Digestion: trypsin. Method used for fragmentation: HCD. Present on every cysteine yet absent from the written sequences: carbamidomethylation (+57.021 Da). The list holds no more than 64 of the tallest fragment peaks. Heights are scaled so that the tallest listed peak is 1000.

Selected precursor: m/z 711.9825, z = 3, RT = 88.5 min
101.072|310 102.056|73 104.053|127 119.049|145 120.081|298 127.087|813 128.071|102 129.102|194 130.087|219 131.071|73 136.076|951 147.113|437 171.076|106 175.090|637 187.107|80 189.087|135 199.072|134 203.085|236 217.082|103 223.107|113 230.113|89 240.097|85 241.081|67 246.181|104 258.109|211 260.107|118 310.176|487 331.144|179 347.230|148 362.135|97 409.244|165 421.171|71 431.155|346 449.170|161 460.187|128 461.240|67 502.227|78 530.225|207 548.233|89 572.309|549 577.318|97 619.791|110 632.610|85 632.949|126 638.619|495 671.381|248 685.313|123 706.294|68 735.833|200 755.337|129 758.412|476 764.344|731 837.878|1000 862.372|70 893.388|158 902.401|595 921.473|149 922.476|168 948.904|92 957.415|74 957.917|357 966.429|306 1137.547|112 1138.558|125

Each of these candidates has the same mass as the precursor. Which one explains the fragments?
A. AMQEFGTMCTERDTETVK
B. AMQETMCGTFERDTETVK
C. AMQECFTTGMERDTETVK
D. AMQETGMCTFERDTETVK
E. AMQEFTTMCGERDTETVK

The answer is AMQEFGTMCTERDTETVK, option A. Count the b and y ions that match: 14 for A, 10 for B, 10 for C, 10 for D and 11 for E.

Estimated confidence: 99%
Fragment annotation:
147.113  y1
246.181  y2
347.230  y3
577.318  y5
619.791  y10²⁺
685.313  y11²⁺
735.833  y12²⁺
764.344  y13²⁺
837.878  y14²⁺
902.401  y15²⁺
966.429  y16²⁺
203.085  b2
331.144  b3
460.187  b4
129.102  y1-H2O
130.087  y1-NH3
755.337  y13-H2O²⁺
893.388  y15-H2O²⁺
957.415  y16-H2O²⁺
957.917  y16-NH3²⁺
175.090  a2
189.087  internal DT-CO
199.072  internal DT-H2O
217.082  internal DT
230.113  internal QE-CO
240.097  internal QE-H2O
258.109  internal QE
260.107  internal MQ
502.227  internal TERD
101.072  immonium Q
102.056  immonium E
104.053  immonium M
120.081  immonium F